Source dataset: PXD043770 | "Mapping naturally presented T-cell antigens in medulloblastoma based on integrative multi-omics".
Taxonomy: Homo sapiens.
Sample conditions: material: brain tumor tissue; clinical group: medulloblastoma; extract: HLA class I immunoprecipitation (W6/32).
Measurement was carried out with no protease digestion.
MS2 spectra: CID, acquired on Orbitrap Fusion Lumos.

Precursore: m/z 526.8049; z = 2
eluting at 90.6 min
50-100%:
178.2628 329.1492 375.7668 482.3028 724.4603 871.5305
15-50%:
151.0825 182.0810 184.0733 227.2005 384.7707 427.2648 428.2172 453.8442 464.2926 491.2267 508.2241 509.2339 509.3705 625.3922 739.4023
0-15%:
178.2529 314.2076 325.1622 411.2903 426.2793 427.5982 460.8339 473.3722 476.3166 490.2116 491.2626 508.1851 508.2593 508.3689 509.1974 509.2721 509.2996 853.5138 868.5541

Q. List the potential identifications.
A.
1. TVLPTLVFY - 0.99

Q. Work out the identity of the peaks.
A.
ion	m/z
y1	182.0810
y2	329.1492
y3	428.2172
y6	739.4023
b3	314.2076
b6	625.3922
b7	724.4603
b8	871.5305
b8-H2O	853.5138

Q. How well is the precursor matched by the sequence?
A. Error -0.1 ppm vs. calculated m/z 526.8050.

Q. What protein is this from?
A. Pogo transposable element with ZNF domain (POGZ, Q7Z3K3), residues 1168 to 1176.